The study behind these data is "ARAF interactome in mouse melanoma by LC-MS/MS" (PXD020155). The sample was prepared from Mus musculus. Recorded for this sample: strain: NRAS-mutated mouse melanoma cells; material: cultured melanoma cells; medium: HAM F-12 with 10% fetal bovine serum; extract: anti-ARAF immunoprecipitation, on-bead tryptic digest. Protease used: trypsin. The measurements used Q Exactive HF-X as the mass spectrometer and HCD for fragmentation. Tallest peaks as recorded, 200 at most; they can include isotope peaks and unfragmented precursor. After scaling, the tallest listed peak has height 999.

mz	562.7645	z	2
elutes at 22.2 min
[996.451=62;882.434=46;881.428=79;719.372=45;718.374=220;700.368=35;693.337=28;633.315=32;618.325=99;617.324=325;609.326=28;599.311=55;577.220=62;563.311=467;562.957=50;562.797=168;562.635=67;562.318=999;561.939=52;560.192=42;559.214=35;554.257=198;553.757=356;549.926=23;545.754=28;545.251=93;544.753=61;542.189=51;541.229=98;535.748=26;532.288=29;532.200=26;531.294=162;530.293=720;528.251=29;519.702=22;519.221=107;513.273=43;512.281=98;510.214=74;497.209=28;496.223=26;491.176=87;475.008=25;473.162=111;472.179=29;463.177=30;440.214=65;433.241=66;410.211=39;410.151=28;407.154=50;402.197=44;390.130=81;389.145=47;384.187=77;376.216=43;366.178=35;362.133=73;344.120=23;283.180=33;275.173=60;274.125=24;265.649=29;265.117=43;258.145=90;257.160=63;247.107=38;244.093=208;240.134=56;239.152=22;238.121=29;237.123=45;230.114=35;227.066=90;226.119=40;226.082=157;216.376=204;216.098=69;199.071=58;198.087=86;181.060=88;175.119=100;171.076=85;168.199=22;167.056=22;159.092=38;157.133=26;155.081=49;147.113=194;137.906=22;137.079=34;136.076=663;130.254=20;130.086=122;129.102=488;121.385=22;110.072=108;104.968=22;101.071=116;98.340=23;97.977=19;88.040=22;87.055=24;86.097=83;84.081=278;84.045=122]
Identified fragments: Q-17 immonium 84.045; K-17 immonium 84.081; D immonium 88.040; a1 101.071; y1-18 129.102; y1-17 130.086; Y immonium 136.076; Y immonium+i 137.079; y1 147.113; int. PG 155.081; a2 216.098; b2-18 226.082; b2-17 227.066; int. TQ 230.114; int. YT-28 237.123; b2 244.093; int. YT-18 247.107; y2-18 257.160; y2-17 258.145; int. YT 265.117; y5^2 265.649; y2 275.173; y3 376.216; int. PGTQ 384.187; b3-18 389.145; b3-17 390.130; b3 407.154; y4 433.241; b4-17 491.176; y5-18 512.281; y5-17 513.273; y5 530.293; y5+i 531.294; p-18^2 553.757; p-18^2+i 554.257; b5-18 577.220; y6-18 599.311; y6 617.324; y6+i 618.325; y7-18 700.368; y7 718.374; y7+i 719.372; y8 881.428; y8+i 882.434; y9 996.451
What it could be:
* QDYTSPGTQK [99%]
Error: -0.1 ppm
Share of listed intensity explained: 58%
Cleavages seen: 9 of 9
Protein match: Transcription initiation factor TFIID subunit 2 (Taf2, Q8C176)
Protein positions: 540-549
Species: Mus musculus
Precursor neutral mass: 1123.514 Da
Order taken from the database: none